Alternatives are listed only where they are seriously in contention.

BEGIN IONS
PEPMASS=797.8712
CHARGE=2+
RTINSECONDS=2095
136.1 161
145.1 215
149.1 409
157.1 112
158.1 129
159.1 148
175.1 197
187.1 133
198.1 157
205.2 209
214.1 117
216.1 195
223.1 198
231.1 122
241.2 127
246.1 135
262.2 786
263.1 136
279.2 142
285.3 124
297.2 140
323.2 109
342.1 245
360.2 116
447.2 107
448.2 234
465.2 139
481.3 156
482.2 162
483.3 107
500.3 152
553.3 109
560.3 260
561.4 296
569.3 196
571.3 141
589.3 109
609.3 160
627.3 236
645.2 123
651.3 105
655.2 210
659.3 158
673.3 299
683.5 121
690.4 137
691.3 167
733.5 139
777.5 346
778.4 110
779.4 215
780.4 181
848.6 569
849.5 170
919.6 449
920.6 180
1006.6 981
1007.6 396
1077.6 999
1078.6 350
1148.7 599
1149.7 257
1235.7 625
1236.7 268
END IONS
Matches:
1) SGSQSAASAASELADSR - 99%
Modified residues: none
Calculated monoisotopic mass: 1593.7231 Da
Error: +3.0 ppm
Share of listed intensity explained: 62%
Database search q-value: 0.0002
Order not shown by the fragments: S1-G2, S3-Q4, A14-D15
Peak annotations: 145.1 b2, 157.1 y1-H2O, 175.1 y1, 214.1 b3-H2O, 262.2 y2, 342.1 b4-H2O, 360.2 b4, 447.2 b5, 448.2 y4, 500.3 b6-H2O, 561.4 y5, 571.3 b7-H2O, 589.3 b7, 659.3 b8-NH3, 690.4 y6, 777.5 y7, 778.4 y7 isotope, 848.6 y8, 849.5 y8 isotope, 919.6 y9, 920.6 y9 isotope, 1006.6 y10, 1007.6 y10 isotope, 1077.6 y11, 1078.6 y11 isotope, 1148.7 y12, 1149.7 y12 isotope, 1235.7 y13, 1236.7 y13 isotope

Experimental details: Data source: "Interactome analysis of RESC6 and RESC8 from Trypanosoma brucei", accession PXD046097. The analysed material came from Trypanosoma brucei. Recorded for this sample: strain: procyclic form 29-13; material: mitochondrial extract; extract: streptavidin pulldown of biotinylated proteins; genotype: RESC8-TurboID, RESC14 RNAi. Digestion was done with trypsin. Recorded with HCD fragmentation (instrument: Orbitrap Fusion Lumos). Fragment m/z values are accurate only to about 0.5.